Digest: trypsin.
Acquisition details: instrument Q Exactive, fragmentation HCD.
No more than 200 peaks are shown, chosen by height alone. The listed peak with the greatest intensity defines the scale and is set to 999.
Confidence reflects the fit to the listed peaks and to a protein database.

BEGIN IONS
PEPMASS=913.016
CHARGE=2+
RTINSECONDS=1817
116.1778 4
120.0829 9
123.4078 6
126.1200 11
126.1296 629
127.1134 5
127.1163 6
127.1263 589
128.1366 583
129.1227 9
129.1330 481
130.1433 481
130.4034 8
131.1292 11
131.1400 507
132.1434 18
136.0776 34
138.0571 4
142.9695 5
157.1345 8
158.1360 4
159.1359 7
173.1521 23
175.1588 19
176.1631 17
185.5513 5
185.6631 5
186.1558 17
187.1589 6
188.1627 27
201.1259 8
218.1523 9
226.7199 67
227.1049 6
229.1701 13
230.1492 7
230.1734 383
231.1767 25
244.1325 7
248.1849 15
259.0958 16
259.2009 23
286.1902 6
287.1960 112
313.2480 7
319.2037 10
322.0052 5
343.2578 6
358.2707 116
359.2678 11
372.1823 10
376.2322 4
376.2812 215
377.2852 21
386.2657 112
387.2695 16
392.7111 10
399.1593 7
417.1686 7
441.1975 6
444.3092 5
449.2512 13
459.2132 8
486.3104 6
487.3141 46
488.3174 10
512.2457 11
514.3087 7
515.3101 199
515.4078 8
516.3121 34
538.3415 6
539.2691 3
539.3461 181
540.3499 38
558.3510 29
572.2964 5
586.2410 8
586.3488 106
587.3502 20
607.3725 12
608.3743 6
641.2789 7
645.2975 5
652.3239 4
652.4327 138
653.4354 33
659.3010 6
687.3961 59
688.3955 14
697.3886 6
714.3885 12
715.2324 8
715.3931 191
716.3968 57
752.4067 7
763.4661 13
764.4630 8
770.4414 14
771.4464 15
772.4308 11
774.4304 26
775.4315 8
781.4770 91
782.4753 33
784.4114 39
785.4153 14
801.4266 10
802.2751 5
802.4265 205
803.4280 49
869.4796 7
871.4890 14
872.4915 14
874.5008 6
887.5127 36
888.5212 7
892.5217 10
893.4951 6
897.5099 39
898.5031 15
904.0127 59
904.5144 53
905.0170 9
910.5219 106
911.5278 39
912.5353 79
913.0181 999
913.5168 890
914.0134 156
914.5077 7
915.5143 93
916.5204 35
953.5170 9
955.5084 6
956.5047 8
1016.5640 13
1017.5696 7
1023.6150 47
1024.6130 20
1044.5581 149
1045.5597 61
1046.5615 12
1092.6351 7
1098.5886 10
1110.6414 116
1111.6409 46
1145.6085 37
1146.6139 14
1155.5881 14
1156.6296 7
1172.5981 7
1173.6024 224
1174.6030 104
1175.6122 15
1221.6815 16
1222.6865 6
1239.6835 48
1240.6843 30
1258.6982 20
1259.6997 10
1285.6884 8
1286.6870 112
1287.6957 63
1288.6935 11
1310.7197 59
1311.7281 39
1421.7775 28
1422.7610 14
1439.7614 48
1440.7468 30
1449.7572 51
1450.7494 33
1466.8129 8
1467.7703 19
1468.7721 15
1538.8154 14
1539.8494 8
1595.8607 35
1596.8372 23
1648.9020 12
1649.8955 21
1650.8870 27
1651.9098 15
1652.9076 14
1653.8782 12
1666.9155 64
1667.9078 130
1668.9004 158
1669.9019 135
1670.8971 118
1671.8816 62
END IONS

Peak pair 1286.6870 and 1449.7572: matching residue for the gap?
The spacing of 163.0702 matches tyrosine (Y), whose residue mass is 163.0633.

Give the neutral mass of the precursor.
Evaluating 2 × (m/z − 1.00728) gives 1824.017 Da.

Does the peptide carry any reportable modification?
Yes. To report: a TMT 6/10/11-plex tag on the N-terminus and a TMT 6/10/11-plex tag on K12.

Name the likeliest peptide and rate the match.
(tmt)-GVEAESIEELYK(tmt) (99%)

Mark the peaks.
376.28 y1; 539.35 y2; 652.43 y3; 781.48 y4; 910.52 y5; 1023.62 y6; 1110.64 y7; 1239.68 y8; 1310.72 y9; 1439.76 y10; 287.20 b1; 386.27 b2; 515.31 b3; 586.35 b4; 715.39 b5; 802.43 b6; 915.51 b7; 1044.56 b8; 1173.60 b9; 1286.69 b10; 1449.76 b11; 763.47 y4-H2O; 893.50 y5-NH3; 1092.64 y7-H2O; 1221.68 y8-H2O; 697.39 b5-H2O; 784.41 b6-H2O; 897.51 b7-H2O; 1155.59 b9-H2O; 259.20 a1; 358.27 a2; 487.31 a3; 558.35 a4; 687.40 a5; 774.43 a6; 887.51 a7; 1016.56 a8; 1145.61 a9; 1258.70 a10; 904.01 precursor-H2O(2+); 913.02 precursor(2+); 201.13 internal-SI; 259.10 internal-EE; 372.18 internal-IEE; 417.17 internal-EAES; 459.21 internal-ESIE; 136.08 Imm-Y; 230.17 cleaved tag; 126.12 reporter; 126.13 reporter; 127.13 reporter; 128.14 reporter; 129.13 reporter; 130.14 reporter; 131.14 reporter; 132.14 reporter+i; 231.18 cleaved tag+i; 359.27 a2+i; 377.29 y1+i; 387.27 b2+i; 488.32 a3+i; 516.31 b3+i; 540.35 y2+i; 587.35 b4+i; 653.44 y3+i; 688.40 a5+i; 716.40 b5+i; 764.46 y4-H2O+i; 775.43 a6+i; 782.48 y4+i; 785.42 b6-H2O+i; 803.43 b6+i; 888.52 a7+i; 898.50 b7-H2O+i; 904.51 precursor-H2O(2+)+i; 905.02 precursor-H2O(2+)+2i; 911.53 y5+i; 913.52 precursor(2+)+i; 914.01 precursor(2+)+2i; 914.51 precursor(2+)+3i; 916.52 b7+i; 1017.57 a8+i; 1024.61 y6+i; 1045.56 b8+i; 1046.56 b8+2i; 1111.64 y7+i; 1146.61 a9+i; 1174.60 b9+i; 1175.61 b9+2i; 1222.69 y8-H2O+i; 1240.68 y8+i; 1259.70 a10+i; 1287.70 b10+i; 1288.69 b10+2i; 1311.73 y9+i; 1440.75 y10+i; 1450.75 b11+i

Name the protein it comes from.
Large ribosomal subunit protein uL18z (RPL5A, Q8LBI1), residues 229 to 240 (not unique: other genes encoding it, 4).